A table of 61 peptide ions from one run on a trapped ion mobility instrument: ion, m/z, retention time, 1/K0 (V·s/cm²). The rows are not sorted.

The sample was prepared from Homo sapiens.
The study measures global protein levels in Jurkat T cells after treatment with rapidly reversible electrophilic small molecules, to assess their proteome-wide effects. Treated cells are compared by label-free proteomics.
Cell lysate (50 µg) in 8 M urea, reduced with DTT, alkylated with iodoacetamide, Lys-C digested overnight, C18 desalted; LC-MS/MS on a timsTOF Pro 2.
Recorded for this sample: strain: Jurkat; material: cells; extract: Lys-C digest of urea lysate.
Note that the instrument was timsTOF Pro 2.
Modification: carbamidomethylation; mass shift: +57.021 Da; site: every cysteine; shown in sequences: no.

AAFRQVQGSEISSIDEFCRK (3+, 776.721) RT 29.2 min; 1/K0 = 1.029
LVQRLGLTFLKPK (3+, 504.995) RT 31.1 min; 1/K0 = 0.838
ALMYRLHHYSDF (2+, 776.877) RT 27.5 min; 1/K0 = 1.060
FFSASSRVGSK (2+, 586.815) RT 20.1 min; 1/K0 = 0.919
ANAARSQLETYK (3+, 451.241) RT 17.4 min; 1/K0 = 0.788
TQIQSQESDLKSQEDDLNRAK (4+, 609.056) RT 22.7 min; 1/K0 = 0.867
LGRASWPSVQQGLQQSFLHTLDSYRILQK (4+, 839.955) RT 44.4 min; 1/K0 = 1.061
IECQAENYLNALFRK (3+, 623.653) RT 40.0 min; 1/K0 = 0.873
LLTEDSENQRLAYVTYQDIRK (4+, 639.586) RT 30.9 min; 1/K0 = 0.892
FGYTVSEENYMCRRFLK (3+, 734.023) RT 31.6 min; 1/K0 = 0.948
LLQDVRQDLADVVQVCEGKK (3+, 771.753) RT 37.2 min; 1/K0 = 1.009
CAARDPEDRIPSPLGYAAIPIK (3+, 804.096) RT 35.6 min; 1/K0 = 0.975
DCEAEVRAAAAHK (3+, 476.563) RT 18.1 min; 1/K0 = 0.760
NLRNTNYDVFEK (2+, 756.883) RT 25.9 min; 1/K0 = 1.014
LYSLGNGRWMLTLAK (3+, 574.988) RT 39.4 min; 1/K0 = 0.820
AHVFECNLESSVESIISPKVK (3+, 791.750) RT 38.9 min; 1/K0 = 1.050
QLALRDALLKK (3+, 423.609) RT 26.1 min; 1/K0 = 0.717
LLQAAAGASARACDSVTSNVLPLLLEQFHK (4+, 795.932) RT 45.5 min; 1/K0 = 1.032
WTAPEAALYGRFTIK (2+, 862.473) RT 37.5 min; 1/K0 = 1.137
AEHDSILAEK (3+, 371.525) RT 18.6 min; 1/K0 = 0.705
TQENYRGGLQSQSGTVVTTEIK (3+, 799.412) RT 25.7 min; 1/K0 = 0.939
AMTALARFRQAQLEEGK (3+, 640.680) RT 27.3 min; 1/K0 = 0.912
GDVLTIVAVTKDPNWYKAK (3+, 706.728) RT 36.2 min; 1/K0 = 0.964
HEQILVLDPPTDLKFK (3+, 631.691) RT 35.8 min; 1/K0 = 0.929
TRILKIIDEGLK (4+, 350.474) RT 19.1 min; 1/K0 = 0.718
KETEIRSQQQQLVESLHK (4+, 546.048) RT 22.8 min; 1/K0 = 0.825
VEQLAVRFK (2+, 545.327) RT 25.7 min; 1/K0 = 0.900
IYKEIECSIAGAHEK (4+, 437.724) RT 23.8 min; 1/K0 = 0.761
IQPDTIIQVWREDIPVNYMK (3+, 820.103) RT 46.3 min; 1/K0 = 0.966
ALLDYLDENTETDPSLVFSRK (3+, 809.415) RT 41.8 min; 1/K0 = 1.032
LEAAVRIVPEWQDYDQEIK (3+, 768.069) RT 37.8 min; 1/K0 = 0.925
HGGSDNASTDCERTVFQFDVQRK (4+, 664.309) RT 26.3 min; 1/K0 = 0.907
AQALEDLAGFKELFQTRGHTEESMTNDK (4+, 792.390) RT 38.0 min; 1/K0 = 0.971
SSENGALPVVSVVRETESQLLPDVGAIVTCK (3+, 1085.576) RT 51.7 min; 1/K0 = 1.091
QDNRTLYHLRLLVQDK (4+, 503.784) RT 30.0 min; 1/K0 = 0.766
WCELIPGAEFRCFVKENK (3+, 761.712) RT 37.0 min; 1/K0 = 0.974
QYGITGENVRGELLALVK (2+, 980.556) RT 40.4 min; 1/K0 = 1.204
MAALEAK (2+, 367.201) RT 18.6 min; 1/K0 = 0.731
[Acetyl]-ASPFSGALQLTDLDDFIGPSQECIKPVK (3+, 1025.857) RT 51.7 min; 1/K0 = 1.147
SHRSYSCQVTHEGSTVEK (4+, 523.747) RT 14.0 min; 1/K0 = 0.822
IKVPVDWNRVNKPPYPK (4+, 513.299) RT 28.1 min; 1/K0 = 0.843
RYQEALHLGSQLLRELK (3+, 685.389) RT 35.0 min; 1/K0 = 0.971
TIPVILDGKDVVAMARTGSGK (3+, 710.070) RT 35.4 min; 1/K0 = 0.982
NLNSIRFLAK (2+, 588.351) RT 29.4 min; 1/K0 = 0.930
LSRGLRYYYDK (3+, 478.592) RT 21.0 min; 1/K0 = 0.787
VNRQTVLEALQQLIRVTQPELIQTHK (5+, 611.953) RT 48.6 min; 1/K0 = 0.841
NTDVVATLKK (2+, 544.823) RT 20.3 min; 1/K0 = 0.873
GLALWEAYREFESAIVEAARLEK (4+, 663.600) RT 54.6 min; 1/K0 = 0.924
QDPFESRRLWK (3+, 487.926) RT 26.4 min; 1/K0 = 0.741
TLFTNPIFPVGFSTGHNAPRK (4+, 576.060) RT 38.4 min; 1/K0 = 0.862
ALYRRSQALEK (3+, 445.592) RT 15.4 min; 1/K0 = 0.742
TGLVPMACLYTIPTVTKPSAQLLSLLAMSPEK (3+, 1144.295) RT 53.2 min; 1/K0 = 1.158
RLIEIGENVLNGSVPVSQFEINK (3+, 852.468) RT 40.3 min; 1/K0 = 0.975
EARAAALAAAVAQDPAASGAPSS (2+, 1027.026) RT 30.7 min; 1/K0 = 1.153
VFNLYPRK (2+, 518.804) RT 25.8 min; 1/K0 = 0.886
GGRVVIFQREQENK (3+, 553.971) RT 19.8 min; 1/K0 = 0.833
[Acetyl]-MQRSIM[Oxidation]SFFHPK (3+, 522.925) RT 36.6 min; 1/K0 = 0.801
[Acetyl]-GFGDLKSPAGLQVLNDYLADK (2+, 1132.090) RT 48.1 min; 1/K0 = 1.263
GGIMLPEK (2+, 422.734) RT 26.1 min; 1/K0 = 0.744
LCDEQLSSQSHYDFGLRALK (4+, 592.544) RT 31.5 min; 1/K0 = 0.878
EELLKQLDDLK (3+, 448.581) RT 33.5 min; 1/K0 = 0.769